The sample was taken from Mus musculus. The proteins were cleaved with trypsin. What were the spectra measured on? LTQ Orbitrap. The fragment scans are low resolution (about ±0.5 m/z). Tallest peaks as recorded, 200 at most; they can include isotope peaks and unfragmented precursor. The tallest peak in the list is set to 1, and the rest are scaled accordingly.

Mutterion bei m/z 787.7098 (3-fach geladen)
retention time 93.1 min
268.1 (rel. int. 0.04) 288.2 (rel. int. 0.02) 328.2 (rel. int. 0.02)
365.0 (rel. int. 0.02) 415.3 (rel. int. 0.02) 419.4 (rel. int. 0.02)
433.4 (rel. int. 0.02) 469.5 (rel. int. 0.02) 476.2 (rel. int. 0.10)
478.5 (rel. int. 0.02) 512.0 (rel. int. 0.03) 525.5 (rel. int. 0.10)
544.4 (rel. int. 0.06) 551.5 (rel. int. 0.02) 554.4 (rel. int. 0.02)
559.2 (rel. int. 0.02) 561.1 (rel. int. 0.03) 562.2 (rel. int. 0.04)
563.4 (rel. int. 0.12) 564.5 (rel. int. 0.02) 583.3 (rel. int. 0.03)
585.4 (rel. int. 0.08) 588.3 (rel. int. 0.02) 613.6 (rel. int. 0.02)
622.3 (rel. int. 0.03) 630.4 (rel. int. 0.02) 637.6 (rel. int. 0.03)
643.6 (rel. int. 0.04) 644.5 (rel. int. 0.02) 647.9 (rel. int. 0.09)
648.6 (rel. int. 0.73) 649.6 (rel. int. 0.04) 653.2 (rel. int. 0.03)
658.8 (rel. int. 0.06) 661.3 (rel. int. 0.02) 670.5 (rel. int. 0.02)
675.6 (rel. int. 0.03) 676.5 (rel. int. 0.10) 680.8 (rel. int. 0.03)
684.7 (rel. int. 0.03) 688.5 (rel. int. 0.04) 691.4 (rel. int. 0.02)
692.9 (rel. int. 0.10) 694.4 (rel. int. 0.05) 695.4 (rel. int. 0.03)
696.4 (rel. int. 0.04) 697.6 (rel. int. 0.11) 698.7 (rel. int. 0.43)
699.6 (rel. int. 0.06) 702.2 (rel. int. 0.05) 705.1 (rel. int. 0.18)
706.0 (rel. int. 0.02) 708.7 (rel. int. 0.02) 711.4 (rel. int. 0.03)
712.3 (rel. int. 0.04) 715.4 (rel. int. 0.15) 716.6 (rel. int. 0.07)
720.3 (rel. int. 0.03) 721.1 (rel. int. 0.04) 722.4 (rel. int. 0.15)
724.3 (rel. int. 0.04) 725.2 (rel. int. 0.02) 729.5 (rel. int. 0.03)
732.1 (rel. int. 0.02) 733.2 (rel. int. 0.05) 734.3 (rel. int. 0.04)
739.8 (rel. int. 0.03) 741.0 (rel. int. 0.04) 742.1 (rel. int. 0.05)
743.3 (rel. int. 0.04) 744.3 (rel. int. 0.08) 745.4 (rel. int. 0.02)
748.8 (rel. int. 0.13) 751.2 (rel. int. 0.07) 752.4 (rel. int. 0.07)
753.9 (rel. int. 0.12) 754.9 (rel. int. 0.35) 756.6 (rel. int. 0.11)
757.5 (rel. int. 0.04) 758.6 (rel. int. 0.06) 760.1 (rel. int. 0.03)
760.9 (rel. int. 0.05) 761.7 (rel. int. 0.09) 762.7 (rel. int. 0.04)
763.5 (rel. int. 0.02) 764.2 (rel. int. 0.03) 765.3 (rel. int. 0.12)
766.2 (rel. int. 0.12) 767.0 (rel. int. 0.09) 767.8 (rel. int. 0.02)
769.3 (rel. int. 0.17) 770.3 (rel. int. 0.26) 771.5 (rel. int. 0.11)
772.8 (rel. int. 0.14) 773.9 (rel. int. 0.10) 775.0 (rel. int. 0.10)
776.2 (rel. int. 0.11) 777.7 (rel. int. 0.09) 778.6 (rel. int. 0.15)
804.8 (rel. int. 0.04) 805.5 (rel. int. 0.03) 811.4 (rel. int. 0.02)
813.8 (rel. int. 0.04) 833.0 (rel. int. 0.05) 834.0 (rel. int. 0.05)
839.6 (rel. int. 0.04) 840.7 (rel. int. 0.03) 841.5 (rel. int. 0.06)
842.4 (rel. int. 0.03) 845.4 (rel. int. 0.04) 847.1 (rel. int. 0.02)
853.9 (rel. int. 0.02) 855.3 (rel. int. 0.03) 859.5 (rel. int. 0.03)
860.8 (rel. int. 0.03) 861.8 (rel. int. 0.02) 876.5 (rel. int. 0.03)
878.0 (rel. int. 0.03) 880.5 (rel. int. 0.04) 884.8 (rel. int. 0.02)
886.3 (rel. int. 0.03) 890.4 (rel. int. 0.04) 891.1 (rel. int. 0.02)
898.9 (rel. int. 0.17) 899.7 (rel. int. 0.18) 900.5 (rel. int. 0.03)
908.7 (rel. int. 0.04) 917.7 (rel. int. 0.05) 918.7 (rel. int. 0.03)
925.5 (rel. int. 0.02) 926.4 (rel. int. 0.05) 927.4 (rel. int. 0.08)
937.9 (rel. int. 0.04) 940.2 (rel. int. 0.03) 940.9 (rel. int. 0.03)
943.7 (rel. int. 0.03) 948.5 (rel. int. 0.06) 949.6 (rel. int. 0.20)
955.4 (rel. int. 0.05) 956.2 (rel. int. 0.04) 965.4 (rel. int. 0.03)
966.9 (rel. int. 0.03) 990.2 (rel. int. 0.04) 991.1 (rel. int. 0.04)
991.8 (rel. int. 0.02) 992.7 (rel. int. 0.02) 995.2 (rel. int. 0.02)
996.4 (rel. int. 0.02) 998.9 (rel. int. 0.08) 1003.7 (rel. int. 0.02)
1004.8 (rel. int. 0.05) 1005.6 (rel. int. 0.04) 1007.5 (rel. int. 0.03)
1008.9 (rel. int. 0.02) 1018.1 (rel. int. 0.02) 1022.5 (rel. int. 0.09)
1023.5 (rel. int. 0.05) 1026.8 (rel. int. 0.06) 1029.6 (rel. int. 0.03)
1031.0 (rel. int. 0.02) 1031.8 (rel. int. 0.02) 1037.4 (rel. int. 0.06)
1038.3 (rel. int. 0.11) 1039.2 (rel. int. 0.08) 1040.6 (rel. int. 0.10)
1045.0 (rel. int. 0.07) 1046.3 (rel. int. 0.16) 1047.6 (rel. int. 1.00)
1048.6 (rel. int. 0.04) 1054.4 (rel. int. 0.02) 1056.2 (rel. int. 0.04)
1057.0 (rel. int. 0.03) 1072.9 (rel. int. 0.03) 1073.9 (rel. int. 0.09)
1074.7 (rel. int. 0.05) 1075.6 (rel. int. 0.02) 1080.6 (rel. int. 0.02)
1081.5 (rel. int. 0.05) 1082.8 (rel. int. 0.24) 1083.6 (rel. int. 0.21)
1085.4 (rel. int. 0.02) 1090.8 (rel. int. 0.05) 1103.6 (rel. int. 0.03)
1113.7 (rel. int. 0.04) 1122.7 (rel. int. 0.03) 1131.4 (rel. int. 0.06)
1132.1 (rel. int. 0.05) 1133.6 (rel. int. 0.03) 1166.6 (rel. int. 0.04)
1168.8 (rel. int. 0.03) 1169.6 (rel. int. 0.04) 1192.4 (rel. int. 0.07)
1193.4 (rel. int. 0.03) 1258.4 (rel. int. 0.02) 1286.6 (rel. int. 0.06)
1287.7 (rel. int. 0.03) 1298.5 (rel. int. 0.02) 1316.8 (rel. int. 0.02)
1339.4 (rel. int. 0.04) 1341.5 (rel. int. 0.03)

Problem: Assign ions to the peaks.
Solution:
* 476.2 = y4
* 563.4 = y5
* 676.5 = y6
* 805.5 = y7
* 1022.5 = y9
* 1169.6 = y10
* 776.2 = y13(2+)
* 898.9 = y15(2+)
* 949.6 = y16(2+)
* 1047.6 = y18(2+)
* 754.9 = y20(3+)
* 268.1 = b3
* 696.4 = b7
* 811.4 = b8
* 1040.6 = b19(2+)
* 698.7 = b13(2+) or y18(3+)
* 564.5 = y5 M+1
* 1023.5 = y9 M+1

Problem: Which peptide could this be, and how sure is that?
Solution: VPAPVTMDSFFFGC[Carbamidomethyl]ELSGHTR[Label:13C(6)]
Certainty: 0.99

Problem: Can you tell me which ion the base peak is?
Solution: m/z: 1047.6 | Ion: y18(2+) | Description: the last 18 residues (PVTMDSFFFGCELSGHTR), charge 2+